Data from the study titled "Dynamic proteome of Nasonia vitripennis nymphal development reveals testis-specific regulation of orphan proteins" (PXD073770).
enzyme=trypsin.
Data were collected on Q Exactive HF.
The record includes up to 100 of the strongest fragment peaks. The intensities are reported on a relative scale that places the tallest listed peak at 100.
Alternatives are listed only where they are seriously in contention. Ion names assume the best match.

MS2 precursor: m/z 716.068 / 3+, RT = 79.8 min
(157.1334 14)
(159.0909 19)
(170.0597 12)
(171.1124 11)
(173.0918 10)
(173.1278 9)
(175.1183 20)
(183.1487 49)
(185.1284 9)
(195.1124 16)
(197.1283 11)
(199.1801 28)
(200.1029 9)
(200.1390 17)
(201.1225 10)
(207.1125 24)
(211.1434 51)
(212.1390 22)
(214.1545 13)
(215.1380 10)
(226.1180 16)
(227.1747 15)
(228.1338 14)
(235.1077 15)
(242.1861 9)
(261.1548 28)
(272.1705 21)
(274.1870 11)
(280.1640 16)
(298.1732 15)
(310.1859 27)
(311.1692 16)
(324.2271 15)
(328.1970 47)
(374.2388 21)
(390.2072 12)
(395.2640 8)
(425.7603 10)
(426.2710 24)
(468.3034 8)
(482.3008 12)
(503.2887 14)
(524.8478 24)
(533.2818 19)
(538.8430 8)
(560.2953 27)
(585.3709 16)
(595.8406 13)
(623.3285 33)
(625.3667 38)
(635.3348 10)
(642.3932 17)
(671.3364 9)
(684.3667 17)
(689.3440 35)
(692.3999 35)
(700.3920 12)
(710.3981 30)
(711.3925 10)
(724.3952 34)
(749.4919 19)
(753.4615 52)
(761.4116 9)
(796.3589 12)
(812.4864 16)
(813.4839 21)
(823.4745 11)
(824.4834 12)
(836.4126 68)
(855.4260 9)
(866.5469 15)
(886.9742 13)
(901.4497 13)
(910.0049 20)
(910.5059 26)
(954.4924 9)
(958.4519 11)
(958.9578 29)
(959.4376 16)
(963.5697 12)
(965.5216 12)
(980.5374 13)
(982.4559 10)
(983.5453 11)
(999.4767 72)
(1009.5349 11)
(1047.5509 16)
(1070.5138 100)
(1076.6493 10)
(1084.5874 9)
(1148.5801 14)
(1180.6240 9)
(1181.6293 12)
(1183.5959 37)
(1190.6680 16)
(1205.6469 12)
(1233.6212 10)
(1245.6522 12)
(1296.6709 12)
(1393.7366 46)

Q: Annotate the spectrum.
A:
261.1548 y(2)
374.2388 y(3)
689.3440 y(6)
836.4126 y(7)
999.4767 y(8)
1070.5138 y(9)
1183.5959 y(10)
1296.6709 y(11)
1393.7366 y(12)
761.4116 y(13)^2
910.0049 y(16)^2
200.1390 b(2)
328.1970 b(3)
625.3667 b(6)
753.4615 b(7)
425.7603 b(8)^2
482.3008 b(9)^2
538.8430 b(10)^2
886.9742 b(16)^2
671.3364 y(6)-18
982.4559 y(8)-17
965.5216 y(17)-17^2
310.1859 b(3)-18
311.1692 b(3)-17
710.3981 prec-17^3
157.1334 internal IA-28
173.1278 internal SL-28
183.1487 internal PL-28
185.1284 internal IA
199.1801 internal LI-28
200.1029 internal AQ
201.1225 internal SL
207.1125 internal AY-28
211.1434 internal PL
226.1180 internal QP
227.1747 internal LI
228.1338 internal LN
235.1077 internal AY
242.1861 internal LK
280.1640 internal PSL-18
298.1732 internal PSL
324.2271 internal PLI
395.2640 internal PLIA
426.2710 internal PSLK
910.5059 y(16)^2+i

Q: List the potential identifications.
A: KAQPSLKPLIAYFEGELNK (high)

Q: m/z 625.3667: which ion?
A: Ion b(6) is the peak at m/z 625.3667: the first 6 residues (KAQPSL), charge 1+.

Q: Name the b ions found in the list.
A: b2, b3, b6, b7, b8, b9, b10 and b16.

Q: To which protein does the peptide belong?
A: Apolipophorins (100120378, A0A7M7G5E8), residues 2488 to 2506.